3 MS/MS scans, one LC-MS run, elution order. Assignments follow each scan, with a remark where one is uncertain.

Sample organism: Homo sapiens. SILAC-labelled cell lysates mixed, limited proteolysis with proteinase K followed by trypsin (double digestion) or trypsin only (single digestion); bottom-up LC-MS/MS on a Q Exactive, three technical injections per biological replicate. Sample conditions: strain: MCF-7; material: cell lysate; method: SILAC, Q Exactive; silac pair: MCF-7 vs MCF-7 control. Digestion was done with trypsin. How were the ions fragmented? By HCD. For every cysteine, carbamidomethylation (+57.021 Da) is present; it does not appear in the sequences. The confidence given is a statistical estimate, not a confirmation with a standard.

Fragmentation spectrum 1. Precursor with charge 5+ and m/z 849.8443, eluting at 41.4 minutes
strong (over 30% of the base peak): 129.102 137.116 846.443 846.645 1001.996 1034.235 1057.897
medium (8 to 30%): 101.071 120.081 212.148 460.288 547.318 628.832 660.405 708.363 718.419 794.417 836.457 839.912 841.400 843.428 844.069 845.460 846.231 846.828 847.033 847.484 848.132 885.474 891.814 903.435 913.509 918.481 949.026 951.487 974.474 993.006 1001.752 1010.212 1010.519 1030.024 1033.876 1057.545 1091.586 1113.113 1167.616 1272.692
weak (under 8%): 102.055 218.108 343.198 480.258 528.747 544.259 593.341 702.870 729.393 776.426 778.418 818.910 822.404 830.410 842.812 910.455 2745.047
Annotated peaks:
* 846.23 = precursor-NH3^5
* 848.13 = y21+++
* 1057.55 = y27+++
* 836.46 = y7
* 949.03 = y16++
* 718.42 = y18+++
* 708.36 = y6
* 1033.88 = y26+++
* 101.07 = Q immonium
* 1010.21 = y25+++
* 913.51 = y15++
* 841.40 = b7-H2O
* 628.83 = y10++
* 480.26 = y4
* 528.75 = b9-H2O++
* 102.06 = E immonium
* 593.34 = y5
Proposed peptide: KLGEMWNNTAADDKQPYEKKAAKLKEKYEKDIAAYR via the M+1 peak (0.85); or none of these (0.15)
Protein: High mobility group protein B1 (HMGB1, P09429)
Residues: 128-163

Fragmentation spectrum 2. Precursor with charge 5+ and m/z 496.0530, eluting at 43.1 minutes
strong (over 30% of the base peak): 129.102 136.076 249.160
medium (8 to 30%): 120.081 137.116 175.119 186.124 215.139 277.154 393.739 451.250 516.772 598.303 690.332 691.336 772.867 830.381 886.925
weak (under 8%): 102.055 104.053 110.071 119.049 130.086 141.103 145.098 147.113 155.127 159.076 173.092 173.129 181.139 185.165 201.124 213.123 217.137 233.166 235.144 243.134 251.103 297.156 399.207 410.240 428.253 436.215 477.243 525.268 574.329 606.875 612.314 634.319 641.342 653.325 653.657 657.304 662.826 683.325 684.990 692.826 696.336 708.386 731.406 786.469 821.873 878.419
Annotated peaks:
* 136.08 = Y immonium
* 249.16 = a2
* 393.74 = y6++
* 691.34 = y11++
* 598.30 = y9++
* 830.38 = y13++
* 772.87 = y12++
* 516.77 = y8++
* 886.93 = y14++
* 186.12 = int GK
* 215.14 = int LE-CO
* 175.12 = y1
* 277.15 = b2
* 451.25 = y7++
* 102.06 = E immonium
* 653.66 = y16+++ isotope
* 104.05 = M immonium
* 653.33 = y16+++
* 399.21 = y9+++
* 243.13 = int LE
* 696.34 = y17+++
* 428.25 = int LEGK
* 786.47 = y6
* 821.87 = y13-NH3++
* 662.83 = y10++
* 634.32 = y15+++
* 641.34 = y5-NH3
Proposed peptide: IYLEGKIDYGEYMDKNNVRR (0.99)
Protein: Single-stranded DNA-binding protein, mitochondrial (SSBP1, Q04837)
Residues: 108-127

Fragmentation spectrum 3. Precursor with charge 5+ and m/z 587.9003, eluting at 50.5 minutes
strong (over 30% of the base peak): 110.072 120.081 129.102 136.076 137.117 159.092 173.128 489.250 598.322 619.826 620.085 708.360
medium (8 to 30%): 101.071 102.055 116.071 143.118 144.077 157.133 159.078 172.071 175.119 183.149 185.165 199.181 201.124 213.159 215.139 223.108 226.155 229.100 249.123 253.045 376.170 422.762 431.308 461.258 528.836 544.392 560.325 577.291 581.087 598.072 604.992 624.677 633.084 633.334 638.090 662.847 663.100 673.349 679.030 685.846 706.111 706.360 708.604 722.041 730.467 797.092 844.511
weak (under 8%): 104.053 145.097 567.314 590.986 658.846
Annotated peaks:
* 136.08 = Y immonium
* 159.09 = W immonium
* 175.12 = y1
* 544.39 = y4
* 844.51 = y6
* 102.06 = E immonium
* 431.31 = y3
* 679.03 = y17+++
* 730.47 = y5
* 797.09 = y20+++
* 722.04 = y18+++
* 172.07 = b2
* 624.68 = y16+++
* 422.76 = y6++
* 528.84 = y8++
* 144.08 = a2
* 590.99 = y15+++
* 567.31 = y14+++
Proposed peptide: NGDTASPKEYTAGREADDIVNWLKKR via the M+1 peak (0.75); or N[Deamidated]GDTASPKEYTAGREADDIVNWLKKR (0.15)
A deamidated peptide is hard to tell from a heavier isotope of the unmodified one.
Protein: Protein disulfide-isomerase (P4HB, P07237)
Residues: 107-132